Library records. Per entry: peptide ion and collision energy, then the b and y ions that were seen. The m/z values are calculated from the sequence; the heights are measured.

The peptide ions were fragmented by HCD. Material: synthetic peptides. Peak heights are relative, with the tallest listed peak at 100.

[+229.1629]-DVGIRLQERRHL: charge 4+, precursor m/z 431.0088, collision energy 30
132.102/7% "y1"
269.161/4% "y2"
291.185/11% "y4++"
345.197/63% "b1"
385.740/2% "b5++"
419.736/2% "y6++"
432.924/1% "b9+++"
444.266/4% "b2"
459.613/100% "y11+++"
476.278/6% "y7++"
484.958/21% "b10+++"
501.287/11% "b3"
506.311/1% "b7++"
530.644/4% "b11+++"
570.832/7% "b8++"
648.883/1% "b9++"

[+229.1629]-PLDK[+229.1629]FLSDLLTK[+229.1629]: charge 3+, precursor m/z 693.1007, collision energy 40
327.223/1% "b1"
376.276/33% "y1"
440.307/11% "b2"
456.800/14% "b4++"
477.323/46% "y2"
530.334/22% "b5++"
555.334/57% "b3"
586.876/15% "b6++"
590.407/26% "y3"
630.392/8% "b7++"
687.905/100% "b8++"
703.492/42% "y4"
744.447/22% "b9++"
761.984/32% "y9++"
800.989/11% "b10++"
818.518/13% "y5"
819.498/10% "y10++"
851.513/4% "b11++"
876.040/3% "y11++"
905.551/29% "y6"
912.592/3% "b4"
1018.635/15% "y7"
1059.660/3% "b5"
1165.703/10% "y8"
1172.744/2% "b6"
1259.776/2% "b7"
1374.803/8% "b8"
1487.887/2% "b9"
1600.971/1% "b10"

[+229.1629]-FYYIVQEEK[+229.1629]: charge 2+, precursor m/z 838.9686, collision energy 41
376.276/39% "y1"
377.239/98% "b1"
505.318/26% "y2"
540.302/98% "b2"
634.361/20% "y3"
703.365/100% "b3"
762.419/19% "y4"
816.449/44% "b4"
861.488/22% "y5"
915.518/16% "b5"
974.572/8% "y6"
1043.576/6% "b6"
1137.635/5% "y7"
1172.619/2% "b7"
1300.699/2% "y8"
1301.661/2% "b8"

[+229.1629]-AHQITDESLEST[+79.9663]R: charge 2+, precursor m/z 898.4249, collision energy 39
175.119/84% "y1"
301.207/100% "b1"
438.266/74% "b2"
448.245/17% "b6++"
512.767/26% "b7++"
556.283/21% "b8++"
566.325/93% "b3"
679.409/31% "b4"
895.484/68% "b6"
1024.526/21% "b7"
1111.558/21% "b8"
1353.685/14% "b10"

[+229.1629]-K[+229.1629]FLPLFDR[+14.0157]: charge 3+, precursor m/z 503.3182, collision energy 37
189.135/100% "y1"
294.218/24% "b1++"
304.162/3% "y2"
331.187/5% "y5++"
367.752/64% "b2++"
424.294/90% "b3++"
451.230/9% "y3"
472.820/9% "b4++"
529.362/34% "b5++"
564.314/8% "y4"
587.428/6% "b1"
602.897/7% "b6++"
660.410/45% "b7++"
661.367/71% "y5"
734.497/6% "b2"
774.451/6% "y6"
847.581/5% "b3"
921.519/10% "y7"
1057.717/1% "b5"